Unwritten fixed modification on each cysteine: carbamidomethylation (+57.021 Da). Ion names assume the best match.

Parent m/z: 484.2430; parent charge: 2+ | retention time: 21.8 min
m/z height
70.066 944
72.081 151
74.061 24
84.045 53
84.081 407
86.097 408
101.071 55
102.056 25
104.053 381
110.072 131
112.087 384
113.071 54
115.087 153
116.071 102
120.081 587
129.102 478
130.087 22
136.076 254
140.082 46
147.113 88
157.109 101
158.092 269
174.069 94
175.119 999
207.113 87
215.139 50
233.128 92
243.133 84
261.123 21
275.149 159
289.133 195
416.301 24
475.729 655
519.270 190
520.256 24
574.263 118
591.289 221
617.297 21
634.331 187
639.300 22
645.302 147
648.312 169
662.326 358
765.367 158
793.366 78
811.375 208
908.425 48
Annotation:
mz,ion
175.119,y1
519.270,y5
648.312,y6
811.375,y7
520.256,b4
591.289,b5
662.326,b6
793.366,b7
157.109,y1-H2O
158.092,y1-NH3
289.133,y2-NH3
574.263,b5-NH3
645.302,b6-NH3
634.331,a6
765.367,a7
475.729,precursor-NH3^2
84.045,imm E-H2O
102.056,imm E
104.053,imm M
112.087,imm R-NH3
136.076,imm Y
Match: RYEAAAMR
Certainty: near certain
Competing matches: none close
Theoretical neutral mass: 966.4705 Da | Precursor mass error: +0.9 ppm | Backbone bonds with an ion: 7 of 7 | Stretches of unproven order: none

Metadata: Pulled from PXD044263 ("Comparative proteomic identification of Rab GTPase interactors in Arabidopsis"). The biological material was derived from Arabidopsis thaliana. The sample: strain: Col-0; material: roots; treatment: naphthyl acetic acid; dose: 5 µM; time: 3 days after treatment (17 days growth); medium: 0.3x Murashige and Skoog, 1% sucrose, liquid; extract: anti-GFP co-immunoprecipitation of crosslinked microsomes. The proteins were cleaved with trypsin. MS/MS acquired on Q Exactive.